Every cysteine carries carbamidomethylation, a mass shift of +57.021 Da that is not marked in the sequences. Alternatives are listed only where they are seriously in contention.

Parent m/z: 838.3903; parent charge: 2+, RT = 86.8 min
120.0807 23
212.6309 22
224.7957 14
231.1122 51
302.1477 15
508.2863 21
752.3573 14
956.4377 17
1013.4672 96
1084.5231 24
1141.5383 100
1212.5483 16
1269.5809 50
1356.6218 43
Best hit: FTASGAGAGGFEDVFSR, high, 99%
Mods: none | Error: +1.3 ppm | Explained intensity: 93% | Backbone bonds with an ion: 9 of 16 | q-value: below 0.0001 | Protein: DnaJ domain-containing protein (NMQ05_16870, A0ACD4B5J1) | Protein positions: 83-99 | Residues the ladder does not order: F1-A3, G10-F11, E12-D13, V14-R17
Peaks accounted for:
120.0807 23 immonium F
212.6309 22 ?
224.7957 14 ?
231.1122 51 b2-H2O
302.1477 15 b3-H2O
508.2863 21 y4
752.3573 14 y6
956.4377 17 y8
1013.4672 96 y9
1084.5231 24 y10
1141.5383 100 y11
1212.5483 16 y12
1269.5809 50 y13
1356.6218 43 y14

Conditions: Derived from Microbacterium sp. The sample: strain: Viu2A. Digest: trypsin. Spectra were acquired on Q Exactive HF.